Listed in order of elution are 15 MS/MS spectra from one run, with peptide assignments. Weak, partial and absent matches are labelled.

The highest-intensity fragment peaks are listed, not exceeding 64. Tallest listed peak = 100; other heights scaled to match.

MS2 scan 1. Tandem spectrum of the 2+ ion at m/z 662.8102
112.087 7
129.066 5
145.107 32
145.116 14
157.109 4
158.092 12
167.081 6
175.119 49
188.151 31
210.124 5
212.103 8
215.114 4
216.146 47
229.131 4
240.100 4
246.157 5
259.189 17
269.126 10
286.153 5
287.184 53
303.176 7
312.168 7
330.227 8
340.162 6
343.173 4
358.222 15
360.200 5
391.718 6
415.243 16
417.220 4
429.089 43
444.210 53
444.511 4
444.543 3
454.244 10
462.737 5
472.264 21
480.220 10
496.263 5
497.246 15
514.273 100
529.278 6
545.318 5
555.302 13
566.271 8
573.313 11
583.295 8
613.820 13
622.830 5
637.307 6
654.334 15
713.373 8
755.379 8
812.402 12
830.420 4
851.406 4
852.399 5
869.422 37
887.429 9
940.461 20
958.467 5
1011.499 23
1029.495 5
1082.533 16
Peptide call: (itraq4)-AAAGGTAS(ph)PGGGAR
Match confidence: 99%
Fragment assignments: {"imm(R-NH3)": 112.087, "internal-AG": 129.066, "tag ion": 145.107, "y1-H2O": 157.109, "y1-NH3": 158.092, "y1": 175.119, "a1": 188.151, "internal-PGG": 212.103, "b1": 216.146, "y2-NH3": 229.131, "y2": 246.157, "a2": 259.189, "internal-PGGG": 269.126, "y3-NH3": 286.153, "b2": 287.184, "y3": 303.176, "a3": 330.227, "internal-PGGGA": 340.162, "y4-NH3": 343.173, "b3": 358.222, "y4": 360.200, "b4": 415.243, "y5": 417.220, "b5": 472.264, "y6-NH3": 497.246, "y6": 514.273, "a6": 545.318, "b6-H2O": 555.302, "b6": 573.313, "y7-H3PO4": 583.295, "precursor-H3PO4++": 613.820, "y8-H3PO4": 654.334, "b8-H3PO4": 713.373, "y9-H3PO4": 755.379, "y10-H3PO4": 812.402, "y11-H3PO4": 869.422, "y12-H3PO4": 940.461, "y13-H3PO4": 1011.499}

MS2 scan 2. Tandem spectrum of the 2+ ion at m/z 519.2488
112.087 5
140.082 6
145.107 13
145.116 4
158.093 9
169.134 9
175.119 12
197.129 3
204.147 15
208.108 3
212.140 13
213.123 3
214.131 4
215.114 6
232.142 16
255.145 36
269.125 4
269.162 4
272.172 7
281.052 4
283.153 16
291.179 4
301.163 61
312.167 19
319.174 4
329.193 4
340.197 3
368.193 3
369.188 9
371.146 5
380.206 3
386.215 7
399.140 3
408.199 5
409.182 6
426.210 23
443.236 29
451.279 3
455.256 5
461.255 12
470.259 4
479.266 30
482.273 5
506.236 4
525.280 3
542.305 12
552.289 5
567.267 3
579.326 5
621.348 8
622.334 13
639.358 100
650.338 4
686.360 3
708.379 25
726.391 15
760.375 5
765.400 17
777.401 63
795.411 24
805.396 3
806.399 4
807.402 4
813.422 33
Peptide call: (itraq4)-SS(ph)PVGGGPR
Match confidence: 95%
Fragment assignments: {"imm(R-NH3)": 112.087, "tag ion": 145.107, "y1-NH3": 158.093, "internal-PV-CO": 169.134, "y1": 175.119, "internal-PV": 197.129, "a1": 204.147, "b1": 232.142, "y2-NH3": 255.145, "internal-GGGP": 269.125, "y2": 272.172, "b2-H3PO4": 301.163, "y3-NH3": 312.167, "y3": 329.193, "internal-PVGGG": 368.193, "y4-NH3": 369.188, "a2": 371.146, "y4": 386.215, "b2": 399.140, "y5-NH3": 426.210, "y5": 443.236, "precursor-H3PO4++": 470.259, "y6-NH3": 525.280, "y6": 542.305, "y7-NH3": 622.334, "y7": 639.358, "y8-H3PO4": 708.379, "b8-H3PO4": 765.400}

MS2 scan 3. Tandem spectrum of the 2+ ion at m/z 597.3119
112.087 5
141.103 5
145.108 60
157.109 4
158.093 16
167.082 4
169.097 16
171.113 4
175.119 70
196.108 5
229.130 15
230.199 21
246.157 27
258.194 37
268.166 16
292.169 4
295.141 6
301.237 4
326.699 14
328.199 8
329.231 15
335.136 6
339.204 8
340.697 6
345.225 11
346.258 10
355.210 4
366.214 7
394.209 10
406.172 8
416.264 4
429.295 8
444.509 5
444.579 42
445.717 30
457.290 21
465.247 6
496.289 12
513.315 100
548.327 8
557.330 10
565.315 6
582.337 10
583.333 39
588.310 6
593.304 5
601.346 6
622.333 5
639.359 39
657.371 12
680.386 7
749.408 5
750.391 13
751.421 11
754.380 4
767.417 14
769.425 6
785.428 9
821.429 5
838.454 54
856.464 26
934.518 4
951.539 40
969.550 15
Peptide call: (itraq4)-LAQGS(ph)PAVAR
Match confidence: 99%
Fragment assignments: {"imm(R-NH3)": 112.087, "internal-PA-CO": 141.103, "tag ion": 145.108, "y1-H2O": 157.109, "y1-NH3": 158.093, "internal-PA": 169.097, "internal-AV": 171.113, "y1": 175.119, "y2-NH3": 229.130, "a1": 230.199, "y2": 246.157, "b1": 258.194, "internal-PAV": 268.166, "a2": 301.237, "y3-NH3": 328.199, "b2": 329.231, "internal-PAVA": 339.204, "y3": 345.225, "y4": 416.264, "a3": 429.295, "b3": 457.290, "y5": 513.315, "precursor-H3PO4++": 548.327, "y6-H3PO4": 582.337, "b5-H3PO4": 583.333, "precursor-H2O++": 588.310, "y7-H3PO4": 639.359, "b6-H3PO4": 680.386, "b7-H3PO4": 751.421, "y8-H3PO4": 767.417, "y9-H3PO4": 838.454}

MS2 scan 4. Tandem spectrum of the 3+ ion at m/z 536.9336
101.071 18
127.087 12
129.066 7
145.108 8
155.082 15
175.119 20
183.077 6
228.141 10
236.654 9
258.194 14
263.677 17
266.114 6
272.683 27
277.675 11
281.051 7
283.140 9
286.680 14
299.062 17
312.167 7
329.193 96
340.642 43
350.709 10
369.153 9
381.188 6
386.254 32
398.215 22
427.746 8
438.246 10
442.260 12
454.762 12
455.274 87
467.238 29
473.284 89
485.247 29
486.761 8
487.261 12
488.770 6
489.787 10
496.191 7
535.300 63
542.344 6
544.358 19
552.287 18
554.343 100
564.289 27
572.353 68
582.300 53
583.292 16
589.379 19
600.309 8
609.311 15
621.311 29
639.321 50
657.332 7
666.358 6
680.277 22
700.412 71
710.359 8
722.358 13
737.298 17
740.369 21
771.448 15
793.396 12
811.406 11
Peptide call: (itraq4)-LQSVQATGPSS(ph)PGR
Match confidence: 98%
Fragment assignments: {"imm(Q)": 101.071, "internal-GP-CO": 127.087, "tag ion": 145.108, "internal-GP": 155.082, "y1": 175.119, "b1": 258.194, "y3-NH3": 312.167, "y3": 329.193, "y6++": 340.642, "y7++": 369.153, "b2": 386.254, "y4-H3PO4": 398.215, "b3-H2O": 455.274, "b3": 473.284, "y5-H3PO4": 485.247, "y4": 496.191, "a4": 544.358, "b4-H2O": 554.343, "b4": 572.353, "y6-H3PO4": 582.300, "y7-H3PO4": 639.321, "y6": 680.277, "b5": 700.412, "y7": 737.298, "y8-H3PO4": 740.369, "b6": 771.448, "y9-H3PO4": 811.406}

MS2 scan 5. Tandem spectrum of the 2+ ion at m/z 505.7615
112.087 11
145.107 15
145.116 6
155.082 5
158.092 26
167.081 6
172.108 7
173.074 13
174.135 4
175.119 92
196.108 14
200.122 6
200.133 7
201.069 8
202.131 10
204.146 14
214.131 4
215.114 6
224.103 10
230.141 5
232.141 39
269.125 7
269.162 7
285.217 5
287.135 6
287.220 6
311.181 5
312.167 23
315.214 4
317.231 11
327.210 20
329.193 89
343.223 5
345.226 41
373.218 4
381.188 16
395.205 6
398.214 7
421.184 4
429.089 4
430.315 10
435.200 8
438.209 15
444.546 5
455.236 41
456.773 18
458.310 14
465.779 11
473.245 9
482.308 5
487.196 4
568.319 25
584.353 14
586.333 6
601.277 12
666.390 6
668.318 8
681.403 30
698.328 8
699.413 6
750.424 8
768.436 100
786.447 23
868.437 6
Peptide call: (itraq4)-SLIGS(ph)PGR
Match confidence: 99%
Fragment assignments: {"imm(R-NH3)": 112.087, "tag ion": 145.107, "internal-PG": 155.082, "y1-NH3": 158.092, "y1": 175.119, "a1": 204.146, "y2-H2O": 214.131, "y2-NH3": 215.114, "b1": 232.141, "y3-H2O": 311.181, "y3-NH3": 312.167, "a2": 317.231, "y3": 329.193, "b2": 345.226, "y7-H2O++": 381.188, "y4-H3PO4": 398.214, "a3": 430.315, "y5-H3PO4": 455.236, "precursor-H3PO4++": 456.773, "b3": 458.310, "y6-H3PO4": 568.319, "b5-H3PO4": 584.353, "b6-H3PO4": 681.403}

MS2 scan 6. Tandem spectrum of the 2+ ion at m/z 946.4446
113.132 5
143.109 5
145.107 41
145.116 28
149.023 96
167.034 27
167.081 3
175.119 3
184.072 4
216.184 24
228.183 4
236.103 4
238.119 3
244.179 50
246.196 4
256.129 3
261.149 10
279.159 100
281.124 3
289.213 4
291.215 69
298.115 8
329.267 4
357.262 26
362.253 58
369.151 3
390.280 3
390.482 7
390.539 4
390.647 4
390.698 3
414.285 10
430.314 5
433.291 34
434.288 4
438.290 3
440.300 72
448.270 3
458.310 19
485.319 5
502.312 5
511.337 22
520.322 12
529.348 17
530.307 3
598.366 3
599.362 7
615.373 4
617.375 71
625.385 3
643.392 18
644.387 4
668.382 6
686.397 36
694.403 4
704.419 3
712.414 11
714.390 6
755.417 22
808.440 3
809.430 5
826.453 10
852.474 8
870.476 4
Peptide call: (itraq4)-VLTANS(ph)NPSS(ph)PSAAK(itraq4)
Match confidence: 85%
Not ruled out: (itraq4)-VLTANS(ph)NPS(ph)SPSAAK(itraq4), probability 15%
Fragment assignments (first sequence): {"tag ion": 145.107, "a1": 216.184, "internal-PSA-H2O": 238.119, "b1": 244.179, "internal-PSA": 256.129, "y1": 291.215, "a2": 329.267, "b2": 357.262, "y2": 362.253, "a3": 430.314, "y3": 433.291, "y3 M+1": 434.288, "b3-H2O": 440.300, "b3": 458.310, "y4-H2O": 502.312, "b4-H2O": 511.337, "y4": 520.322, "b4": 529.348, "y5-H2O": 599.362, "y5": 617.375, "b5-H2O": 625.385, "b5": 643.392, "b5 M+1": 644.387, "y6-H3PO4": 686.397, "b6-H3PO4": 712.414, "b7-H3PO4": 826.453, "y8-H3PO4": 870.476}

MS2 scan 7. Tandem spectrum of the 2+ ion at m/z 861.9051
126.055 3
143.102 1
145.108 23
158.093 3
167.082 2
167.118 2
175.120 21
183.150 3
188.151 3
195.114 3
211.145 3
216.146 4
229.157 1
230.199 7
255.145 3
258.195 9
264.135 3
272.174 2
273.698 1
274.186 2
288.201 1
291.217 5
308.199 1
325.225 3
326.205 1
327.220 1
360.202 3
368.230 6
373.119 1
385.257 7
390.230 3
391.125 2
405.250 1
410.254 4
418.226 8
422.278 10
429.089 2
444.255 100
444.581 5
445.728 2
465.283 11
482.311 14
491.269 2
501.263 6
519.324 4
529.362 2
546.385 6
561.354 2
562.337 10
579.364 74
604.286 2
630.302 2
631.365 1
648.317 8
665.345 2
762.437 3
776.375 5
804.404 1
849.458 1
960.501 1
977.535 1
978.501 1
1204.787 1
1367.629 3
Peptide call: (itraq4)-IC(cam)TEQSNS(ph)PPPIR
Match confidence: 95%
Fragment assignments: {"tag ion": 145.108, "y1-NH3": 158.093, "internal-PP-CO": 167.118, "y1": 175.120, "internal-PI-CO": 183.150, "internal-PP": 195.114, "internal-PI": 211.145, "a1": 230.199, "b1": 258.195, "y2": 288.201, "internal-PPI": 308.199, "y3-NH3": 368.230, "internal-C(cam)TE-H2O": 373.119, "y3": 385.257, "a2": 390.230, "internal-C(cam)TE": 391.125, "internal-PPPI": 405.250, "b2": 418.226, "y4-NH3": 465.283, "y4": 482.311, "b3-H2O": 501.263, "y5-NH3": 562.337, "y5": 579.364, "b4-H2O": 630.302, "b4": 648.317, "b5": 776.375, "y8-H3PO4": 849.458}

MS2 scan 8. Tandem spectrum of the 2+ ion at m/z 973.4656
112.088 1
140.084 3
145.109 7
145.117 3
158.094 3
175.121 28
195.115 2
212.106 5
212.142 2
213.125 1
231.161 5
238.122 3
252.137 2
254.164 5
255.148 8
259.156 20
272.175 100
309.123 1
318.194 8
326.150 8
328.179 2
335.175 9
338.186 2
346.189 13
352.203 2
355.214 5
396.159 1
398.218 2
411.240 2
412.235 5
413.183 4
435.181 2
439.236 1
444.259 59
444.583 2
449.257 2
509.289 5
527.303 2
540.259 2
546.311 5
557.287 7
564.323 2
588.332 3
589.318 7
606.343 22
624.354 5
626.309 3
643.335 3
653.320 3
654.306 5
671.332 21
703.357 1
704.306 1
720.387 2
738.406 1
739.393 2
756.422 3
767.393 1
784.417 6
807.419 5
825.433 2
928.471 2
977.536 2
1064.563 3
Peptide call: (itraq4)-NSPNNISGISNPPGT(ph)PR
Match confidence: 90%
Not ruled out: (itraq4)-NSPNNISGIS(ph)NPPGTPR, probability 10%
Fragment assignments (first sequence): {"imm(R-NH3)": 112.088, "tag ion": 145.109, "y1-NH3": 158.094, "y1": 175.121, "internal-PP": 195.115, "internal-PN": 212.106, "a1": 231.161, "internal-PPG": 252.137, "y2-H2O": 254.164, "y2-NH3": 255.148, "b1": 259.156, "y2": 272.175, "a2": 318.194, "internal-PNN": 326.150, "b2-H2O": 328.179, "b2": 346.189, "y3-H3PO4": 355.214, "y4-H3PO4": 412.235, "internal-SPNN": 413.183, "y3-H2O": 435.181, "internal-PNNI": 439.236, "y5-H3PO4": 509.289, "b4-NH3": 540.259, "b4": 557.287, "y6-H3PO4": 606.343, "a5": 643.335, "b5-H2O": 653.320, "b5-NH3": 654.306, "b5": 671.332, "y7-H3PO4": 720.387, "a6": 756.422, "b6-NH3": 767.393, "b6": 784.417, "y8-H3PO4": 807.419, "b8": 928.471, "y10-H3PO4": 977.536, "y11-H3PO4": 1064.563}

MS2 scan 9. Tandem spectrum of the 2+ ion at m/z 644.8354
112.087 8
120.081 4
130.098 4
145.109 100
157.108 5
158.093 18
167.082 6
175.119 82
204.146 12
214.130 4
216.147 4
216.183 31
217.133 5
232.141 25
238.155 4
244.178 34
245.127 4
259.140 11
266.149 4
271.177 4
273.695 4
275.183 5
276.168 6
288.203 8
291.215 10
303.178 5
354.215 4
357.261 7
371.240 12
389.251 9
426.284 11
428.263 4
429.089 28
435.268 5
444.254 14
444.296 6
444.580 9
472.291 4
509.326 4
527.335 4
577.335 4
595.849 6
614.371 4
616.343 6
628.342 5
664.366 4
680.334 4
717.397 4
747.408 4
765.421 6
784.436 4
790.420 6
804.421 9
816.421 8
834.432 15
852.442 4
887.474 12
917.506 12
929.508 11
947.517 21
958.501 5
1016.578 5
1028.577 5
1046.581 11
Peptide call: (itraq4)-VLST(ph)SSTLTR
Match confidence: 45%
Not ruled out: (itraq4)-VLS(ph)TSSTLTR, probability 45%; (itraq4)-VLSTS(ph)STLTR, probability 5%
Fragment assignments (first sequence): {"imm(R-NH3)": 112.087, "tag ion": 145.109, "y1-H2O": 157.108, "y1-NH3": 158.093, "y1": 175.119, "a1": 216.183, "b1": 244.178, "y2-NH3": 259.140, "y2": 276.168, "b2": 357.261, "y3-H2O": 371.240, "y3": 389.251, "b3-H2O": 426.284, "b3": 444.296, "y4-H2O": 472.291, "b4-H3PO4": 527.335, "y5": 577.335, "precursor-H3PO4++": 595.849, "b5-H3PO4": 614.371, "y6": 664.366, "y7-H3PO4": 747.408, "y8-H3PO4": 834.432, "y9-H3PO4": 947.517, "b9-H3PO4": 1016.578}

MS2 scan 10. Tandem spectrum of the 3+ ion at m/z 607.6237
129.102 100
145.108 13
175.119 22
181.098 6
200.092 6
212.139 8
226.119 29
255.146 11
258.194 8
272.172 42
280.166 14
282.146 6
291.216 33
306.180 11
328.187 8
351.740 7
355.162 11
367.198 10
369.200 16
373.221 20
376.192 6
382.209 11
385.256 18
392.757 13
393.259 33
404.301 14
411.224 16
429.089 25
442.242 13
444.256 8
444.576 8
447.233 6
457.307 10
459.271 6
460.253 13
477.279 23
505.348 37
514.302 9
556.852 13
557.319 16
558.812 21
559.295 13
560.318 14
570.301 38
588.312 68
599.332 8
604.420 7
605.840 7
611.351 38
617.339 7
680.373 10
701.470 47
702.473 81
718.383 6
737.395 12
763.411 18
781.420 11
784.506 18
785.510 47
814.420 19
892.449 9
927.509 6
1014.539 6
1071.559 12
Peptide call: (itraq4)-LDSQPQETS(ph)PELPR
Match confidence: 90%
Not ruled out: (itraq4)-LDSQPQET(ph)SPELPR, probability 10%
Fragment assignments (first sequence): {"tag ion": 145.108, "y1": 175.119, "y2-NH3": 255.146, "b1": 258.194, "y2": 272.172, "y5++": 306.180, "internal-PQE": 355.162, "b2": 373.221, "y3": 385.256, "b3-H2O": 442.242, "b3": 460.253, "y4": 514.302, "a4": 560.318, "b4-H2O": 570.301, "b4": 588.312, "y5": 611.351, "y6-H3PO4": 680.373, "y7-H3PO4": 781.420}

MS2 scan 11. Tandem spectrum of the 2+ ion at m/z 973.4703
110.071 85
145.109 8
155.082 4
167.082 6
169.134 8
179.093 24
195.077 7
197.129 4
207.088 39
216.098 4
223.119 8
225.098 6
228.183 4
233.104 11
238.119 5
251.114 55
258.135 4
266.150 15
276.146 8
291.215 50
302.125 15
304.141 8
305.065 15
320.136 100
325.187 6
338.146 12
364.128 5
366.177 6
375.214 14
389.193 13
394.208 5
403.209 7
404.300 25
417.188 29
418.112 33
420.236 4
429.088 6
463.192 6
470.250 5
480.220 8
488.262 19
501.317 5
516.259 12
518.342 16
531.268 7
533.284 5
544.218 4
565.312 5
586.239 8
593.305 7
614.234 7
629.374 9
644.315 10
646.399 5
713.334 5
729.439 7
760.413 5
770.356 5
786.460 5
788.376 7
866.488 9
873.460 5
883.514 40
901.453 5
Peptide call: (ac)-AHS(ph)PVQSGLPGM(ox)QNLK(itraq4)
Match confidence: 95%
Fragment assignments: {"imm(H)": 110.071, "tag ion": 145.109, "internal-PG": 155.082, "internal-PV-CO": 169.134, "internal-PV": 197.129, "internal-QS": 216.098, "a2": 223.119, "b2-H2O": 233.104, "b2": 251.114, "y1": 291.215, "internal-HS(ph)": 305.065, "b3-H3PO4": 320.136, "internal-PVQ": 325.187, "internal-S(ph)PV": 364.128, "y2": 404.300, "b4-H3PO4": 417.188, "b3": 418.112, "y3-NH3": 501.317, "b5-H3PO4": 516.259, "y3": 518.342, "internal-PGM(ox)QN": 544.218, "a5": 586.239, "b5": 614.234, "y4-NH3": 629.374, "b6-H3PO4": 644.315, "y4": 646.399, "y5-CH4SO": 729.439, "y6-CH4SO": 786.460, "b8-H3PO4": 788.376, "y7-CH4SO": 883.514, "b9-H3PO4": 901.453}

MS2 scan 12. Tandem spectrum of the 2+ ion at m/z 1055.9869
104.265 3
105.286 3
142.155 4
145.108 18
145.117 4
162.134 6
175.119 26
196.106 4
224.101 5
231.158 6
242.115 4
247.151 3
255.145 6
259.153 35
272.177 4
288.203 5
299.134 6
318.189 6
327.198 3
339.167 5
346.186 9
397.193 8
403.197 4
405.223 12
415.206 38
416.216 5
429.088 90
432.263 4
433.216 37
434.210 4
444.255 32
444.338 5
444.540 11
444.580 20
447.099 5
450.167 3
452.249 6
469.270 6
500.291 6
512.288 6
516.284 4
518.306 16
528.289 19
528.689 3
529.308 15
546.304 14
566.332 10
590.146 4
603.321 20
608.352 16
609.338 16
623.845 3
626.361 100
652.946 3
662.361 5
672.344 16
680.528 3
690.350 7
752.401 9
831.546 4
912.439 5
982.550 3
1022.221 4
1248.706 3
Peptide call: (itraq4)-NSSLGSPSNLC(cam)GS(ph)PPGSIR
Match confidence: 98%
Fragment assignments: {"tag ion": 145.108, "y1": 175.119, "internal-GSP-H2O": 224.101, "a1": 231.158, "internal-GSP": 242.115, "b1": 259.153, "y2": 288.203, "internal-PSN": 299.134, "a2": 318.189, "internal-PPGS": 339.167, "b2": 346.186, "a3": 405.223, "b3-H2O": 415.206, "b3-H2O M+1": 416.216, "b3": 433.216, "internal-PPGSI": 452.249, "y5-NH3": 512.288, "a4": 518.306, "b4-H2O": 528.289, "y5": 529.308, "b4": 546.304, "b5": 603.321, "y6-H2O": 608.352, "y6-NH3": 609.338, "y6": 626.361, "a6": 662.361, "b6-H2O": 672.344, "b6": 690.350, "y8-H3PO4": 752.401, "y9-H3PO4": 912.439}

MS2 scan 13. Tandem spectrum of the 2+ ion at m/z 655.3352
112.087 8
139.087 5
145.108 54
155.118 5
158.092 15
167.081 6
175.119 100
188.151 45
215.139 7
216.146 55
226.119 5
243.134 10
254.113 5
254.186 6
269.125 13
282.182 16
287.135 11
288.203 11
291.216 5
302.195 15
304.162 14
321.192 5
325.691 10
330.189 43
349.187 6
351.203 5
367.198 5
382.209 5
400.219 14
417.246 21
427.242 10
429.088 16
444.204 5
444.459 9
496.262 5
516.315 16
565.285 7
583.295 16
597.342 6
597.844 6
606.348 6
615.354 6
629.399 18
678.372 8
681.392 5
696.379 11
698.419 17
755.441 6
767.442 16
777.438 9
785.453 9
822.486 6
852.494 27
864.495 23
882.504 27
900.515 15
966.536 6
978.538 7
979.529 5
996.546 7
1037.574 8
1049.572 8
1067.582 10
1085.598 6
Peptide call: (itraq4)-ANPSS(ph)LVLER
Match confidence: 85%
Not ruled out: (itraq4)-ANPS(ph)SLVLER, probability 15%
Fragment assignments (first sequence): {"imm(R-NH3)": 112.087, "tag ion": 145.108, "y1-NH3": 158.092, "y1": 175.119, "a1": 188.151, "internal-LE-CO": 215.139, "b1": 216.146, "internal-LE": 243.134, "y2-NH3": 287.135, "a2": 302.195, "y2": 304.162, "b2": 330.189, "y3-NH3": 400.219, "y3": 417.246, "b3": 427.242, "b4-H2O": 496.262, "y4": 516.315, "b5-H3PO4": 583.295, "precursor-H3PO4++": 606.348, "y5": 629.399, "b6-H3PO4": 696.379, "y6-H3PO4": 698.419, "y7-H3PO4": 785.453, "y8-H3PO4": 882.504, "y9-H3PO4": 996.546, "b9-H3PO4": 1037.574}

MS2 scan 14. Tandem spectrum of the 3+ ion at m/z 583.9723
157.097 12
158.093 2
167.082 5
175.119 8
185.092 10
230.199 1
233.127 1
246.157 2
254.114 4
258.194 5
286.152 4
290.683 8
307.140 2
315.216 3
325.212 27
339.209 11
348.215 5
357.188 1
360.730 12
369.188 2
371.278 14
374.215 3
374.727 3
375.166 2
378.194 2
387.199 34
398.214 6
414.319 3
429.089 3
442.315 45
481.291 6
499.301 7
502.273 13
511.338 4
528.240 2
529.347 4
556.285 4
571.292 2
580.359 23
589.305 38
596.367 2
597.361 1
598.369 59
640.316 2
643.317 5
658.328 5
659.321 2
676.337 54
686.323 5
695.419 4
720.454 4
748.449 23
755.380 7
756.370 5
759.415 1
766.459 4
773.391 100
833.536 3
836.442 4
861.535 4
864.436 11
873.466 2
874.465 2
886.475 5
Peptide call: (itraq4)-LLASS(ph)PALPSSGAQAR
Match confidence: 99%
Fragment assignments: {"internal-PS-CO": 157.097, "y1-NH3": 158.093, "internal-PS-H2O": 167.082, "y1": 175.119, "internal-PS": 185.092, "a1": 230.199, "y2": 246.157, "b1": 258.194, "y6-H2O++": 286.152, "y3-NH3": 357.188, "b2": 371.278, "y3": 374.215, "y8-H2O++": 378.194, "y8++": 387.199, "a3": 414.319, "b3": 442.315, "y5": 502.273, "b4-H2O": 511.338, "internal-PSSGAQ": 528.240, "b4": 529.347, "y6-H2O": 571.292, "y6": 589.305, "b5-H3PO4": 598.369, "y7-H2O": 658.328, "y7-H2O M+1": 659.321, "y7": 676.337, "b6-H3PO4": 695.419, "y8-H2O": 755.380, "y8-NH3": 756.370, "b7-H3PO4": 766.459, "y8": 773.391, "a7": 836.442, "b7": 864.436, "y9": 886.475}

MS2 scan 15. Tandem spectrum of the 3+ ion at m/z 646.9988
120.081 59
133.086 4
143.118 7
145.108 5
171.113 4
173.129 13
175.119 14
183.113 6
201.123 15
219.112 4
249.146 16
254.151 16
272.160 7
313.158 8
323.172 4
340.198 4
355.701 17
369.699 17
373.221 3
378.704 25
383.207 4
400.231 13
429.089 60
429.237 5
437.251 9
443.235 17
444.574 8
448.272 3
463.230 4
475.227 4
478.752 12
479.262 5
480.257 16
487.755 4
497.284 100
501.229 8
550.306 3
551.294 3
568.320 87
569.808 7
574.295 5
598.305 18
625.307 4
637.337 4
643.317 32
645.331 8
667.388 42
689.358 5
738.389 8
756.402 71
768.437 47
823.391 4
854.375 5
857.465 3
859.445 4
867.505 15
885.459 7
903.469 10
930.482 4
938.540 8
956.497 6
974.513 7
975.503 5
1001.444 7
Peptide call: (itraq4)-SSGPTS(ph)LFAVTVAPPGAR
Match confidence: 90%
Fragment assignments: {"imm(F)": 120.081, "internal-AV-CO": 143.118, "tag ion": 145.108, "internal-AV": 171.113, "internal-VT-CO": 173.129, "y1": 175.119, "internal-VT-H2O": 183.113, "internal-VT": 201.123, "internal-FA": 219.112, "y5++": 249.146, "internal-AVT-H2O": 254.151, "internal-AVT": 272.160, "internal-APPG": 323.172, "y4-NH3": 383.207, "y4": 400.231, "y5-NH3": 480.257, "y5": 497.284, "y6-NH3": 551.294, "y6": 568.320, "b5": 574.295, "b6-H3PO4": 643.317, "y7": 667.388, "b7-H3PO4": 756.402, "y8": 768.437, "b7": 854.375, "y9": 867.505, "b8-H3PO4": 903.469, "y10": 938.540, "b9-H3PO4": 974.513, "b9-H3PO4 M+1": 975.503, "b8": 1001.444}

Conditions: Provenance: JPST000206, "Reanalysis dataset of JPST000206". The origin of the sample is Homo sapiens. Quantitative phosphoproteomics comparing a metastatic clone of the colorectal cancer cell line HCT116 with its non-metastatic parent clone. Conditions of this sample: strain: HCT116; material: cells; extract: IMAC phosphopeptide enrichment; itraq mix: metastatic clone (116, 117) and non-metastatic parent clone (114, 115). Cleaved with trypsin. MS/MS acquired on LTQ Orbitrap Velos.